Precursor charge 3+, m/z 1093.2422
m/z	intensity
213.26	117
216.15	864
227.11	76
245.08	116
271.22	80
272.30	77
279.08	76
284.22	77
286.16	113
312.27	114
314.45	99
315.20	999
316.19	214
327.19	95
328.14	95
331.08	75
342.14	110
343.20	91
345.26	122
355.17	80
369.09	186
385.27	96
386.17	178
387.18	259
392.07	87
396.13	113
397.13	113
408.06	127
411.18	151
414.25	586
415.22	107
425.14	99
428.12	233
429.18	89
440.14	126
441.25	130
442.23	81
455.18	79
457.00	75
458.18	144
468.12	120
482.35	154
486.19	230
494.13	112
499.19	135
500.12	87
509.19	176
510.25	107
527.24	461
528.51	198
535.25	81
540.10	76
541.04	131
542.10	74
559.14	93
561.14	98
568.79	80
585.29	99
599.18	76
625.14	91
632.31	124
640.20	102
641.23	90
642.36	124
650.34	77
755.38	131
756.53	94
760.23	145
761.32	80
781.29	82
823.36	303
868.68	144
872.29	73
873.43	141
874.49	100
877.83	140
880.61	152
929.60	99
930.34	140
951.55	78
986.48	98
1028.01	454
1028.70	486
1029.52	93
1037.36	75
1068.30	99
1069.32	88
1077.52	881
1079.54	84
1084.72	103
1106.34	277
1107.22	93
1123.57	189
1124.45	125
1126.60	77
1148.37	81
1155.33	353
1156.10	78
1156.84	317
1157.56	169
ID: SQVVLIDITGVPVVDT[Phospho]MVAHHIIQASEAVR, 0.90
Modified residues: phosphorylation on T16
Elemental formula: C141H238N39O46PS
Precursor error: +3.2 ppm
Intensity explained: 43%
Observed mass: 3276.705 Da
What each peak is: 315.20 [b3]; 1077.52 [y19 2+ or y20-H3PO4 2+]; 216.15 [b2]; 414.25 [b4]; 1028.70 [y18 2+]; 527.24 [b5]; 1155.33 [y21 2+]; 1156.84 [y22-H3PO4 2+]; 1123.57 [y10]; 760.23 [y7]; 873.43 [y8]; 755.38 [b7]; 1124.45 [y10 iso1]; 632.31 [y6]; 345.26 [y3]; 415.22 [b4 iso1]; 874.49 [y8 iso1]; 929.60 [y16 2+]; 561.14 [y5]; 986.48 [y9]; 327.19 [y3-H2O]; 761.32 [y7 iso1]; 951.55 [b9-H2O]; 1126.60 [y20 2+]; 872.29 [y15 2+]

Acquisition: Organism of origin: Bacillus subtilis subsp. subtilis NCIB 3610 = ATCC 6051 = DSM 10. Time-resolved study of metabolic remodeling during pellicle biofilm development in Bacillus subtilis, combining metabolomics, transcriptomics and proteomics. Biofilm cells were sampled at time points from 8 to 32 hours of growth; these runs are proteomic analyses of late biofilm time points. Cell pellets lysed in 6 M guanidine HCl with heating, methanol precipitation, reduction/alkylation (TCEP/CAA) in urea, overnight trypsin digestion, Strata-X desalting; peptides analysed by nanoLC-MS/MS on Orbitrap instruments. Sample details: strain: NCIB 3610; material: pellicle biofilm cells; time: 28 h. Proteins were digested with trypsin. Peptides were fragmented with HCD. The fragment scans are low resolution (about ±0.5 m/z).